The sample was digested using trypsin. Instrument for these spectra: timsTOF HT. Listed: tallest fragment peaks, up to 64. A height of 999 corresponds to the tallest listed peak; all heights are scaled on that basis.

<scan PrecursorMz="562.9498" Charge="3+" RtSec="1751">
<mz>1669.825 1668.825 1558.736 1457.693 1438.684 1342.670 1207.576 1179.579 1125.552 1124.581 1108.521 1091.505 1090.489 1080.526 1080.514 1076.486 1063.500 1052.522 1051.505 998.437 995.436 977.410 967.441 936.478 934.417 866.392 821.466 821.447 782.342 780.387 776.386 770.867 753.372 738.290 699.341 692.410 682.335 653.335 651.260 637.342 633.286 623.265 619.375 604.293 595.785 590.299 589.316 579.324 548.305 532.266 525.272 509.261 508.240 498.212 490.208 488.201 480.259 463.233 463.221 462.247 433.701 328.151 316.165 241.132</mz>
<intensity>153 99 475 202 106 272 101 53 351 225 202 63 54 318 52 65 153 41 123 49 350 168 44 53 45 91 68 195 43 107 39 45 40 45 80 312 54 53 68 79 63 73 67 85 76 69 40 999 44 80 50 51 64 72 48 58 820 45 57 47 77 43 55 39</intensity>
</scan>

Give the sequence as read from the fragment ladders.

The 3+ precursor at m/z 562.9498 corresponds to a neutral mass of 1685.828 Da.

Series: y; read from: C-terminus; start: water plus a proton (19.018):
y ion 480.259: +461.241 = a gap of unknown composition
y ion 579.324: +99.065 = V
y ion 692.410: +113.086 = L/I
y ion 821.447: +129.037 = E
y ion 936.478: +115.031 = D
y ion 1051.505: +115.027 = D
y ion 1342.670: +291.165 = a gap, perhaps K + Y
y ion 1457.693: +115.023 = D
y ion 1558.736: +101.043 = T
Last y ion to MH+: 128.10 = K

b ladder, starting at 1.007 for a proton, read from the N-terminus:
b ion 508.240: +507.233 = a gap of unknown composition
b ion 866.392: +358.152 = a gap of unknown composition
b ion 995.436: +129.044 = E
b ion 1108.521: +113.085 = L/I
b ion 1207.576: +99.055 = V
Spacing between the final b ion and MH+ minus water: 461.25 = a gap of unknown composition

From b 508.240, y 1342.670 and the neutral mass: 163.07 = Y
From b 508.240, y 1051.505 and the neutral mass: 128.10 = K

These singly charged ions give only part of the sequence: KTDYKDDELV<gap 461.241>. Read L as L or I.

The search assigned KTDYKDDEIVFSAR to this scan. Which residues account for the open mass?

- FSAR: calculated 461.239, observed 461.241
Its calculated mass is 1685.826 Da, and the precursor gives 1685.828.

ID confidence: almost certain, 99%
Fragment matches: 480.259 [y4]; 579.324 [y5]; 692.410 [y6]; 821.447 [y7]; 936.478 [y8]; 1051.505 [y9]; 1179.579 [y10]; 590.299 [y10(2+)]; 1342.670 [y11]; 1457.693 [y12]; 1558.736 [y13]; 508.240 [b4]; 866.392 [b7]; 433.701 [b7(2+)]; 995.436 [b8]; 498.212 [b8(2+)]; 1108.521 [b9]; 1207.576 [b10]; 604.293 [b10(2+)]; 316.165 [y3-NH3]; 462.247 [y4-H2O]; 463.233 [y4-NH3]; 770.867 [y13-H2O(2+)]; 328.151 [b3-NH3]; 977.410 [b8-H2O]; 1090.489 [b9-H2O]; 1091.505 [b9-NH3]; 595.785 [b10-NH3(2+)]; 967.441 [a8]; 1080.514 [a9]; 488.201 [internal KDDE]